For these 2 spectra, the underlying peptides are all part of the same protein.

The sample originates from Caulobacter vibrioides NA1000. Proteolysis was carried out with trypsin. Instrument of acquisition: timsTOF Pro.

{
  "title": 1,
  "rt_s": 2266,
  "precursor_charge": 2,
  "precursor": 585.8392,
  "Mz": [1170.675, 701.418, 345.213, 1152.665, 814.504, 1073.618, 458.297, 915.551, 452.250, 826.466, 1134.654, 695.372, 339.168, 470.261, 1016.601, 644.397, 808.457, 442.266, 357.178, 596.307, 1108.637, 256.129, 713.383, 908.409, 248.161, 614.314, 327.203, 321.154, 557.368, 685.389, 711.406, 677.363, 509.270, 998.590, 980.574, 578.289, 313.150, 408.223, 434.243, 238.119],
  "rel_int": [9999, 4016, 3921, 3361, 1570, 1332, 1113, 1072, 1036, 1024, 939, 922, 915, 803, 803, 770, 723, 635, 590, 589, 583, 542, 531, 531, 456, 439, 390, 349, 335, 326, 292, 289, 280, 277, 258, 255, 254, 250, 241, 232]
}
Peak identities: {"b3-H2O": 238.119, "y2": 248.161, "b3": 256.129, "y3-H2O": 327.203, "b4-H2O": 339.168, "y3": 345.213, "b4": 357.178, "a5": 442.266, "b5-H2O": 452.250, "y4": 458.297, "b5": 470.261, "b6-H2O": 509.270, "y5": 557.368, "b7-H2O": 596.307, "b7": 614.314, "y6": 644.397, "a8": 685.389, "b8-H2O": 695.372, "y7": 701.418, "b8": 713.383, "b9-H2O": 808.457, "y8": 814.504, "b9": 826.466, "y9": 915.551, "y10-H2O": 998.590, "y10": 1016.601, "y11": 1073.618, "precursor": 1170.675}
Putative IDs:
1. PGTTLGSVLPTK [very high, 99%]

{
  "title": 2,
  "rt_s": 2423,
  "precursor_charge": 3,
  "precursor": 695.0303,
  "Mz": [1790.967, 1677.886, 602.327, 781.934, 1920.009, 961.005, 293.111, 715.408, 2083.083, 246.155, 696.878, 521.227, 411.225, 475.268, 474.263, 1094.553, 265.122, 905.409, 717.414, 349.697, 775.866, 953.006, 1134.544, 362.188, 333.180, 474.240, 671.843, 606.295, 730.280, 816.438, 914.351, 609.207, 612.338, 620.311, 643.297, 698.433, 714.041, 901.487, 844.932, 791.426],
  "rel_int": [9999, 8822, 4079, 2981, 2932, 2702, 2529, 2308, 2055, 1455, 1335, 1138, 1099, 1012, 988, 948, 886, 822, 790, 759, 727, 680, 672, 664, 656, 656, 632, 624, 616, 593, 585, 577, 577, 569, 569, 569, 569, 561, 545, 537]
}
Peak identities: {"y2": 246.155, "a2": 265.122, "b2": 293.111, "y6-NH3++": 349.697, "y4": 474.263, "b4": 521.227, "y5": 602.327, "y12++": 696.878, "y6": 715.408, "y14++": 781.934, "y9": 1094.553, "y15": 1677.886, "y16": 1790.967, "y17": 1920.009, "precursor": 2083.083}
Putative IDs:
1. YELDGLGLKDTYLQIN(deam)AR [high, 95%]

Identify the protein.
TonB-dependent receptor (CCNA_00210, A0A0H3C4Q2).

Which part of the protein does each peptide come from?
PGTTLGSVLPTK (680-691), YELDGLGLKDTYLQINAR (749-766).

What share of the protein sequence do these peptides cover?
In residues: 30 of 803, or 4%.